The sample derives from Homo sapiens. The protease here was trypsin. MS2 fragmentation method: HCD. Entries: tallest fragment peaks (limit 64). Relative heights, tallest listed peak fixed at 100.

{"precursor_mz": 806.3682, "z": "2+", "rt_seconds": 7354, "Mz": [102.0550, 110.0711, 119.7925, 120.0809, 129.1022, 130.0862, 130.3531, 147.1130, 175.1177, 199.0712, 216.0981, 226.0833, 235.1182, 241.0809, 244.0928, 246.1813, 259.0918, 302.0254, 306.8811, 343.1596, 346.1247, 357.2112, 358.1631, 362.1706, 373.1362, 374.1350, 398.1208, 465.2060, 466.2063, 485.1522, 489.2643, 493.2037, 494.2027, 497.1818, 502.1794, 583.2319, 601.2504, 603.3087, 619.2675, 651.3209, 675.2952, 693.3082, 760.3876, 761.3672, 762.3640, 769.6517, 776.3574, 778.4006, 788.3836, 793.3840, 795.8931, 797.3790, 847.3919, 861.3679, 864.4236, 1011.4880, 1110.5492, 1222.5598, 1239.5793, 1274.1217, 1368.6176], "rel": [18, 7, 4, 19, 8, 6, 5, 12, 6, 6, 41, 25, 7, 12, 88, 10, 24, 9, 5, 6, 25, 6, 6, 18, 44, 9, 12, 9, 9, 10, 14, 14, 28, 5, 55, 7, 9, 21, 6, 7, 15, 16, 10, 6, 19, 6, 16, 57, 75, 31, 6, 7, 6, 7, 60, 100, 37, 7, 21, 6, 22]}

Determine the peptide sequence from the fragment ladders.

The precursor at m/z 806.3682 with charge 2+ has a neutral mass of 1610.722 Da.

y series, read from the C-terminus, beginning at water plus a proton (19.018):
y1 147.1130: +128.0952 = K
y2 246.1813: +99.0683 = V
y4 489.2643: +243.0830 = a gap that fits D + Q, or E + N, or G + W (order open)
y5 603.3087: +114.0444 = N
y6 793.3840: +190.0753 = W(+3.99)
y7 864.4236: +71.0396 = A
y8 1011.4880: +147.0644 = F
y9 1110.5492: +99.0612 = V
Beyond the last y ion, up to the whole peptide (MH+): 501.18 = an unread stretch

The b ladder begins at 1.007 (a proton) and is read from the N-terminus:
b2 244.0928: +243.0855 = a gap that fits D + Q, or E + N, or G + W (order open)
b3 373.1362: +129.0434 = E
b4 502.1794: +129.0432 = E
b5 601.2504: +99.0710 = V

From these steps alone: {243.0855}EEVFAW[+3.9949]N{243.0830}VK.

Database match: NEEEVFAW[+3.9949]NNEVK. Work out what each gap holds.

NE weighs 243.086, for the gap of 243.0855.
NE weighs 243.086, for the gap of 243.0830.
The peptide's calculated mass is 1610.721 Da.

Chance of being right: 90%
Peak identities:
| m/z | ion |
|---|---|
| 102.0550 | Imm-E |
| 120.0809 | Imm-F |
| 129.1022 | y1-18 |
| 130.0862 | y1-17 |
| 147.1130 | y1 |
| 216.0981 | a2 |
| 226.0833 | b2-18 |
| 241.0809 | EE-18 internal |
| 244.0928 | b2 |
| 246.1813 | y2 |
| 259.0918 | EE internal |
| 343.1596 | NEV internal |
| 357.2112 | y3-18 |
| 358.1631 | EEV internal |
| 373.1362 | b3 |
| 485.1522 | b4-17 |
| 489.2643 | y4 |
| 502.1794 | b4 |
| 583.2319 | b5-18 |
| 601.2504 | b5 |
| 603.3087 | y5 |
| 776.3574 | y6-17 |
| 793.3840 | y6 |
| 847.3919 | y7-17 |
| 864.4236 | y7 |
| 1011.4880 | y8 |
| 1110.5492 | y9 |
| 1222.5598 | y10-17 |